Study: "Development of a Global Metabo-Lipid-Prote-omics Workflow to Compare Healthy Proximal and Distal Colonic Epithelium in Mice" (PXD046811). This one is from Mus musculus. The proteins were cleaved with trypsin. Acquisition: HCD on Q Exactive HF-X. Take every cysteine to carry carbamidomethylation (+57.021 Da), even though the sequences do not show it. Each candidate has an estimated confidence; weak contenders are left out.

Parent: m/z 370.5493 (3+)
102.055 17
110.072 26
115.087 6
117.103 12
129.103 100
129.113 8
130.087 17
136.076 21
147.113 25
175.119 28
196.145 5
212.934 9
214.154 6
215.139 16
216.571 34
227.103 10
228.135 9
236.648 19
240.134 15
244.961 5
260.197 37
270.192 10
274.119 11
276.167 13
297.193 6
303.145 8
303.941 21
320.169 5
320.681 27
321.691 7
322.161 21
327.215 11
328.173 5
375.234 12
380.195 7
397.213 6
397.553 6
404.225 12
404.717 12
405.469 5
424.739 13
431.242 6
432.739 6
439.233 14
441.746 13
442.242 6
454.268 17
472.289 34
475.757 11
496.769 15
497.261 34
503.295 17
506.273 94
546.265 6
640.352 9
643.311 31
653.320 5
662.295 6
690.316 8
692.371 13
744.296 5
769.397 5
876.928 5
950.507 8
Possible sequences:
#1 KVPEPSPVTR, probability 90%
Molecular formula: C49H84N14O15 | Calculated mass: 1108.6241 Da | Protein's organism: Mus musculus
Assigned peaks: 102.055 = immonium E, 129.113 = immonium R, 175.119 = y(1)+, 228.135 = y(4)-NH3++, 236.648 = y(4)++, 276.167 = y(2)+, 375.234 = y(3)+, 454.268 = b(4)+, 472.289 = y(4)+